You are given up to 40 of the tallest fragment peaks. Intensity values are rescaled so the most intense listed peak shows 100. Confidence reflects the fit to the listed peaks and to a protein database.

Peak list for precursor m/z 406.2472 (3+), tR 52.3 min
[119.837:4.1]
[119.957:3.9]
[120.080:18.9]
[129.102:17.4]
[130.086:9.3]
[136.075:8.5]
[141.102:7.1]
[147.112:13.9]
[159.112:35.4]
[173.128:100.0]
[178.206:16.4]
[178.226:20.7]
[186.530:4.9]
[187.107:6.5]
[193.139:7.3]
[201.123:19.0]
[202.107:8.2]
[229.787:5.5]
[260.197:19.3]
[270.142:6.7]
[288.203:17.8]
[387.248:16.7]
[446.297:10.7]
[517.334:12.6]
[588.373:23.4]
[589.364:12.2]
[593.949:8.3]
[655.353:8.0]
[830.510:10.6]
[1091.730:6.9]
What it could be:
  SLSVK[+114.0429]AASVLK (very strong, 99%)
Modifications: a diglycine remnant of ubiquitin on K5 | Molecular formula: C53H97N15O17 | Calculated mass: 1215.7187 Da | Precursor mass error: +0.9 ppm | Share of listed intensity explained: 62% | Source protein: Protein kinase C iota type (PRKCI, P41743) | Position in protein: 484-494 | Precursor neutral mass: 1215.720 Da
Ion assignments:
- 129.102: y1-H2O
- 130.086: y1-NH3
- 147.112: y1
- 159.112: internal SV-CO
- 173.128: a2
- 187.107: internal SV
- 201.123: b2
- 260.197: y2
- 270.142: b3-H2O
- 446.297: y4
- 517.334: y5
- 588.373: y6
- 830.510: y7

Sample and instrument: Sample organism: Homo sapiens. Recorded for this sample: strain: HEK293T; material: cells; genotype: mysterin RING finger and RZ finger mutant (H4014N/H4509A) overexpression; extract: K-ε-GG ubiquitin remnant peptide enrichment. Protease for the digest: trypsin. The instrument in this experiment was Orbitrap Fusion Lumos; ions were fragmented by HCD.